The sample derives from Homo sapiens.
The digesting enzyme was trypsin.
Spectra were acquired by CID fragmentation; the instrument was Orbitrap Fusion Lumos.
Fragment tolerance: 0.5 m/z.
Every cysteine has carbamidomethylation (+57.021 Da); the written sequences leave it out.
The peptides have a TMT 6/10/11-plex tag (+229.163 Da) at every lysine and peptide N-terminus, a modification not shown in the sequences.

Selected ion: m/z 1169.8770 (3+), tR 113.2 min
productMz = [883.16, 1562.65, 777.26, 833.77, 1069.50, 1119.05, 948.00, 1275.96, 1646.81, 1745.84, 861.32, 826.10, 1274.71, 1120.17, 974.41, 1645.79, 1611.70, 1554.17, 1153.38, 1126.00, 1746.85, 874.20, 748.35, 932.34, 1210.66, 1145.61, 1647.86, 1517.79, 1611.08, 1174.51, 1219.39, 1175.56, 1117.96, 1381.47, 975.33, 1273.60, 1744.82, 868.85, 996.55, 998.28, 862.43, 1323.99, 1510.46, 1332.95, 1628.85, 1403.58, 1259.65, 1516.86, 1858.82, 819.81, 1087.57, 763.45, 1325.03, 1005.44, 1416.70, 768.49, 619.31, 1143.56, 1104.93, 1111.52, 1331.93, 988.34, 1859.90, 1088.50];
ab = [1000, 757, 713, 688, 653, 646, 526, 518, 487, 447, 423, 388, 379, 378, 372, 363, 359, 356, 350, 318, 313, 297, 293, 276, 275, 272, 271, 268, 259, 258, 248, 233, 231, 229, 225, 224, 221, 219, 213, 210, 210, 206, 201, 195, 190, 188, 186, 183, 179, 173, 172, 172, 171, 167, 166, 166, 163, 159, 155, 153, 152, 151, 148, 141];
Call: CGLGQENS[+79.9663]DNEHLVENEVSLLLEESDLR
Reliability: 99%
Mods: phosphorylation on S8
Monoisotopic mass: 3506.6075 Da
Explained intensity: 44%
Backbone bonds with an ion: 15 of 27
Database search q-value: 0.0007
Source protein: Transcriptional regulator ATRX (ATRX, P46100)
Position in protein: 627-654
Taxon: Homo sapiens
Neutral mass: 3506.609 Da
Fragment ions:
  619.31 y5
  748.35 y6
  777.26 b12-H3PO4^2
  826.10 b12^2
  833.77 b13-H3PO4^2
  861.32 y7
  862.43 y7 isotope
  874.20 b6
  883.16 b14-H3PO4^2
  932.34 b14^2
  974.41 y8
  975.33 y8 isotope
  988.34 b7
  996.55 b15^2
  998.28 y17^2
  1087.57 y9
  1088.50 y9 isotope
  1117.96 b17^2
  1174.51 y10
  1175.56 y10 isotope
  1273.60 y11
  1323.99 b21^2
  1331.93 b22-H3PO4^2
  1332.95 y23-H3PO4^2
  1516.86 y13
  1611.08 b26^2
  1645.79 y14
  1744.82 y15